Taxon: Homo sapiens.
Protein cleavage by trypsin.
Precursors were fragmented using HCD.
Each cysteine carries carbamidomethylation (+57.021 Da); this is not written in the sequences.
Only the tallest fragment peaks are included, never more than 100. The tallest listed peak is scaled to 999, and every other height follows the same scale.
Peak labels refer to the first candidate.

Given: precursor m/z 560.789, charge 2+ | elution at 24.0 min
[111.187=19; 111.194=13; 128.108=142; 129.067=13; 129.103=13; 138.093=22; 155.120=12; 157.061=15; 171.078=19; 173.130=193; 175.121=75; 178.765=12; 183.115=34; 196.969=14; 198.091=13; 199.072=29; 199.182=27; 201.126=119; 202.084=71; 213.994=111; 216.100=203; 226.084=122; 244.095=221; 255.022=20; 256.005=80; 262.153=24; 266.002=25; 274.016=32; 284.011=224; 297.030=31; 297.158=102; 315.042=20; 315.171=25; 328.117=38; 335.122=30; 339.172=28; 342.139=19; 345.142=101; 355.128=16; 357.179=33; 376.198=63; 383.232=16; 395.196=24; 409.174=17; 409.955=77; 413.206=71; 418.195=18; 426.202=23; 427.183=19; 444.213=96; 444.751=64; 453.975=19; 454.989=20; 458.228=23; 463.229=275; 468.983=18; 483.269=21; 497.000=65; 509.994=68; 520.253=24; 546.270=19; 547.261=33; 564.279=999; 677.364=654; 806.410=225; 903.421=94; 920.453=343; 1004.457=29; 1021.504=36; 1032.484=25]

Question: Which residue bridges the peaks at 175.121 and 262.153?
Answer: The spacing comes out at 87.032. That corresponds to serine (S), residue mass 87.032.

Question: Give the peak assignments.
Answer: 175.121 y1+, 262.153 y2+, 376.198 y3+, 463.229 y4+, 564.279 y5+, 677.364 y6+, 806.410 y7+, 920.453 y8+, 1021.504 y9+, 201.126 b2+, 315.171 b3+, 444.213 b4+, 546.270 y5-H2O+, 395.196 y7-NH3++, 903.421 y8-NH3+, 183.115 b2-H2O+, 297.158 b3-H2O+, 426.202 b4-H2O+, 427.183 b4-NH3+, 173.130 a2+, 198.091 TN-H2O internal, 202.084 SN internal, 216.100 TN internal, 226.084 NE-H2O internal, 244.095 NE internal, 339.172 NEI-H2O internal, 345.142 TNE internal, 357.179 NEI internal, 458.228 TNEI internal

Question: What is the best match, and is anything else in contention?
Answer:
1. VTNEITSNSR (confidence 99%)

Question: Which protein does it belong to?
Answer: DNA repair endonuclease XPF (ERCC4, Q92889), residues 88 to 97.

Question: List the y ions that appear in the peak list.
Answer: y1, y2, y3, y4, y5, y6, y7, y8 and y9.